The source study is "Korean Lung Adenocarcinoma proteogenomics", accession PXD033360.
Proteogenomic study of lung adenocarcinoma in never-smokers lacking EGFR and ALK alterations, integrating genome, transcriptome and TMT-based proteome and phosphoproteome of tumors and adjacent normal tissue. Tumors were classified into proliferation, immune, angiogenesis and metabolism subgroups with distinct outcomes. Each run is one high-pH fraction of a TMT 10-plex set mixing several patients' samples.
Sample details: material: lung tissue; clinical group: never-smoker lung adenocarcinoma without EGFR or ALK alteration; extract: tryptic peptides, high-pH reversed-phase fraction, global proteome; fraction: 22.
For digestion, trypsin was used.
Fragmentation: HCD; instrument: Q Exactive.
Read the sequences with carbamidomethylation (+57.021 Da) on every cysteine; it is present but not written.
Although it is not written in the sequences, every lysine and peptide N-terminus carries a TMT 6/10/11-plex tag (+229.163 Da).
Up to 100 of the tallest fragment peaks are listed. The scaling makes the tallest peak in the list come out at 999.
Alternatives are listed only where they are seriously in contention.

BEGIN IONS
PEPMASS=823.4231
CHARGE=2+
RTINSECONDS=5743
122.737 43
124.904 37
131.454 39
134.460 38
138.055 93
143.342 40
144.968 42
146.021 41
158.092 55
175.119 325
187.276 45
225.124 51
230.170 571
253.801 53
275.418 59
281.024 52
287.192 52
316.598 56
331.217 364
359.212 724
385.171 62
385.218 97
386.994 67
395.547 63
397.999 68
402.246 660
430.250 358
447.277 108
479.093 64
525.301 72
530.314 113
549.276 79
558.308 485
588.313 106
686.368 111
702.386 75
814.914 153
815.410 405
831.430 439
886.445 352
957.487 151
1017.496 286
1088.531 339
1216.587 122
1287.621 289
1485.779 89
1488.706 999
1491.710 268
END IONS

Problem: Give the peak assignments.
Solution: b1 (359.212); y4 (402.246); tag ion (230.170); b3 (558.308); y9 (831.430); b6 (815.410); a1 (331.217); b2 (430.250); b7 (886.445); y12 (1088.531); y1 (175.119); y14 (1287.621); y11 (1017.496); p-NH3++ (814.914); b8 (957.487); y13 (1216.587); a3 (530.314); b5 (686.368); y6 (588.313); y4-NH3 (385.218); y1-NH3 (158.092)

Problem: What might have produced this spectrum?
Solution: EAQAGEAATGEGGLR [high, 99%]

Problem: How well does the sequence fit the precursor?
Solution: Theoretical m/z 823.4208; mass error +2.8 ppm.

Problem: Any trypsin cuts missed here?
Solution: No, none.

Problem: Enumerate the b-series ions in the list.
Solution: b1, b2, b3, b5, b6, b7 and b8.

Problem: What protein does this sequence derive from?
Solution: Periaxin (PRX, Q9BXM0), residues 1230 to 1244.